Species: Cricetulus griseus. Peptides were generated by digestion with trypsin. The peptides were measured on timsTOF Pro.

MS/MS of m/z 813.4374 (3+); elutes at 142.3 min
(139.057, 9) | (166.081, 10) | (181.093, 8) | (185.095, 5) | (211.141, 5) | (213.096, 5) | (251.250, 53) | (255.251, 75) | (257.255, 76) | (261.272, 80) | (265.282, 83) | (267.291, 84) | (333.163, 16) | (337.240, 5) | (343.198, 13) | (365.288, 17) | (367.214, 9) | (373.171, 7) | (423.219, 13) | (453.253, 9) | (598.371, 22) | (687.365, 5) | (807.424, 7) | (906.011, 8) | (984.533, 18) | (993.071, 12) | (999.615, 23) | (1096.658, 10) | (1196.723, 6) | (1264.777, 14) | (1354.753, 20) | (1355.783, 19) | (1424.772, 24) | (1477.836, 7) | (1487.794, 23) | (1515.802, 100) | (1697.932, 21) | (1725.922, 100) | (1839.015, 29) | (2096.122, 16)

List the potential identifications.
[TMTpro]-FK[TMTpro]DPVC[Carbamidomethyl]C[Carbamidomethyl]PLLEQPNI, firm, 99%

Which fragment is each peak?
343.198,y3
598.371,b5 2+
984.533,b11 2+
999.615,b3
1096.658,b4
1487.794,a7
1515.802,b7
1697.932,a9
1725.922,b9
1839.015,b10
2096.122,b12

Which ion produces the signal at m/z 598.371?
m/z 598.371 is b5 2+: the first 5 residues (FKDPV), charge 2+.